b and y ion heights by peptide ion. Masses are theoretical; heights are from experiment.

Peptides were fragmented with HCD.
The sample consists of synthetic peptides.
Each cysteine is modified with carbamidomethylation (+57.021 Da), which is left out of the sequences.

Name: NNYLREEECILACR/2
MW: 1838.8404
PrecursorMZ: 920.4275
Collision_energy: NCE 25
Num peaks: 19
175.119 85 y1
229.093 20 b2
335.150 19 y2
392.156 61 b3
406.187 17 y3
519.271 22 y4
632.355 17 y5
724.853 23 y11^2
790.384 27 b6
792.385 100 y6
806.385 29 y12^2
863.406 17 y13^2
1048.469 71 b8
1050.471 59 y8
1179.513 68 y9
1321.584 25 b10
1434.668 56 b11
1505.705 28 b12
1665.736 31 b13

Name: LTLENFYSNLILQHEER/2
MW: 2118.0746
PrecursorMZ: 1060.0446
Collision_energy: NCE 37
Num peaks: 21
175.119 39 y1
215.139 69 b2
304.162 44 y2
328.223 6 b3
433.204 27 y3
457.266 9 b4
570.263 71 y4
698.322 46 y5
701.360 5 y11^2
718.377 7 b6
811.406 92 y6
908.467 3 b15^2
924.490 60 y7
1037.574 31 y8
1151.617 33 y9
1195.599 2 b10
1238.649 100 y10
1401.712 73 y11
1548.781 23 y12
1662.823 17 y13
1791.866 7 y14

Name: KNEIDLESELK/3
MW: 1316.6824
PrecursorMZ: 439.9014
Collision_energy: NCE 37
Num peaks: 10
147.113 97 y1
243.145 21 b2
260.197 100 y2
372.188 46 b3
476.271 75 y4
485.272 14 b4
600.299 63 b5
605.314 44 y5
713.383 6 b6
718.398 13 y6

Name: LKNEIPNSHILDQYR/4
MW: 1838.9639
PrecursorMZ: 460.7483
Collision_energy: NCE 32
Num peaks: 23
175.119 14 y1
242.186 9 b2
243.140 7 b4^2
299.682 3 b5^2
338.182 14 y2
356.229 8 b3
414.879 14 y10^3
466.241 40 y3
472.751 25 y7^2
485.272 50 b4
516.267 17 y8^2
517.275 2 b9^2
573.289 26 y9^2
581.268 31 y4
598.356 3 b5
621.815 100 y10^2
694.352 71 y5
807.436 46 y6
809.452 3 b7
944.495 15 y7
1031.527 17 y8
1033.542 1 b9
1145.570 6 y9

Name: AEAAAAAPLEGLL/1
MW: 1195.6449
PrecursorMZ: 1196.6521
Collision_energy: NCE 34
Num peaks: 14
132.102 5 y1
201.087 22 b2
245.186 8 y2
272.124 62 b3
302.207 2 y3
343.161 56 b4
414.198 81 b5
431.250 15 y4
485.235 100 b6
544.334 4 y5
556.273 20 b7
641.387 85 y6
653.325 4 b8
712.424 11 y7

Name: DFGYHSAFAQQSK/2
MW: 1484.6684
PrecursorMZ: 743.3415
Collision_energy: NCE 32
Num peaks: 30
147.113 27 y1
234.145 60 y2
263.103 43 b2
320.124 70 b3
362.203 28 y3
463.196 3 b8^2
483.187 5 b4
490.262 14 y4
498.714 6 b9^2
502.251 75 y9^2
561.299 30 y5
562.743 3 b10^2
583.783 9 y10^2
612.294 28 y11^2
620.246 37 b5
626.773 2 b11^2
685.828 37 y12^2
707.278 22 b6
708.367 29 y6
778.315 24 b7
779.405 37 y7
866.437 100 y8
925.384 32 b8
996.421 31 b9
1003.496 51 y9
1124.480 23 b10
1166.559 3 y10
1223.580 9 y11
1252.538 8 b11
1339.570 3 b12

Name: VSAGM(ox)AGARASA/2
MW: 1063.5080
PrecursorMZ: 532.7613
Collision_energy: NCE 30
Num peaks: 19
177.087 7 y2
187.108 32 b2
258.145 4 b3
315.166 8 b4
375.682 15 y8^2
409.203 3 b9^2
439.711 26 y10^2
444.721 5 b10^2
462.202 6 b5
475.262 12 y5
483.227 25 y11^2
488.237 5 b11^2
532.284 100 y6
603.321 77 y7
750.356 19 y8
807.378 63 y9
878.415 47 y10
888.436 3 b10
965.447 34 y11